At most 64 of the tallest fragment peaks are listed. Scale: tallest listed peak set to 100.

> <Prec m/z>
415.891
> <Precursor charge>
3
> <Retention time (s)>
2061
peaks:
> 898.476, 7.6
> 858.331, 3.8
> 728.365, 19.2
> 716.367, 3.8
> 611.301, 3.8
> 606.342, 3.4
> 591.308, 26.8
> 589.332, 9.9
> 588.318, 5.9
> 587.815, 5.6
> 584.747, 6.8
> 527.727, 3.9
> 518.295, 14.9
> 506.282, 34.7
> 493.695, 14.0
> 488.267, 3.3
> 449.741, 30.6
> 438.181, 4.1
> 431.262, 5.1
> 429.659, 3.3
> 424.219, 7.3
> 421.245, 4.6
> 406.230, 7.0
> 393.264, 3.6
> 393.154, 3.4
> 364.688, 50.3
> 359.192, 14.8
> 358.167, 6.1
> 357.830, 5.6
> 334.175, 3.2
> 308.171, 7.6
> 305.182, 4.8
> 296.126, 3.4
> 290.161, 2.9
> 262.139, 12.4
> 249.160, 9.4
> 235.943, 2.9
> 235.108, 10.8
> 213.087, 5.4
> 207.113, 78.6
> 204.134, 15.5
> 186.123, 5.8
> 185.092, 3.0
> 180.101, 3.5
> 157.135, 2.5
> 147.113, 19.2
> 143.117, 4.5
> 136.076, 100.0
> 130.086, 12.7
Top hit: AYLGLHGQTTGK
Confidence in the match: firm, 99%
Elemental formula: C55H88N16O17
Calculated mass: 1244.6513 Da
Protein match: small monomeric GTPase (RvY_08820-1, A0A1D1V9T6)
Position in protein: 144-155
Organism: Ramazzottius varieornatus
Precursor neutral mass: 1244.651 Da
Peaks accounted for: {"130.086": "y1-NH3", "136.076": "imm. Y", "147.113": "y1", "186.123": "y2-H2O", "204.134": "y2", "207.113": "a2", "235.108": "b2", "305.182": "y3", "308.171": "int GLH", "334.175": "int YLG", "364.688": "y7++", "406.230": "y4", "449.741": "y9++", "506.282": "y10++", "518.295": "b5", "587.815": "y11++", "588.318": "y11++ isotope", "591.308": "y6", "728.365": "y7", "898.476": "y9"}

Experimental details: The study's record names Ramazzottius varieornatus and Hypsibius exemplaris. Sample conditions: material: storage cells; treatment: starved 48 h. Peptides were generated by digestion with trypsin. The mass spectrometer used was Orbitrap Exploris 480, with HCD as the fragmentation method.